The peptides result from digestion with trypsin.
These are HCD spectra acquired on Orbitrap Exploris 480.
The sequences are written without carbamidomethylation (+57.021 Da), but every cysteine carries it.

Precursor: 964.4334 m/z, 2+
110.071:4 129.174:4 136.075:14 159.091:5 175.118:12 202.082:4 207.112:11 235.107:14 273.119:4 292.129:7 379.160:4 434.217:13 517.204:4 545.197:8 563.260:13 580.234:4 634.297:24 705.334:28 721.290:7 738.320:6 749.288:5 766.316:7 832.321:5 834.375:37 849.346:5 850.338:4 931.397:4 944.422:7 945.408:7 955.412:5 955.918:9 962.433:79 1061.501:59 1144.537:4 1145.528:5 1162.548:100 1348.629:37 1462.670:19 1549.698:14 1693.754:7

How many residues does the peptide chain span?
Peptide length = 17 residues.

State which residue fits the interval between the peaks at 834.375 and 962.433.
The residue mass of glutamine (Q) is 128.059, which matches the gap of 128.058.

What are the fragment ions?
imm(Y) (136.08), imm(W) (159.09), y1 (175.12), internal SN (202.08), a2 (207.11), b2 (235.11), b3 (292.13), b4 (379.16), y3 (434.22), y4 (563.26), b6 (580.23), y5 (634.30), y6 (705.33), a7 (738.32), b7-NH3 (749.29), b7 (766.32), y7 (834.38), b8-H2O (849.35), b8-NH3 (850.34), y8-H2O (944.42), y8-NH3 (945.41), p-NH3²⁺ (955.92), y8 (962.43), y9 (1061.50), y10-H2O (1144.54), y10-NH3 (1145.53), y10 (1162.55), y11 (1348.63), y12 (1462.67), y13 (1549.70), y15 (1693.75)

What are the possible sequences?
{"YAGSSNWTVQEAAECVR": "almost certain"}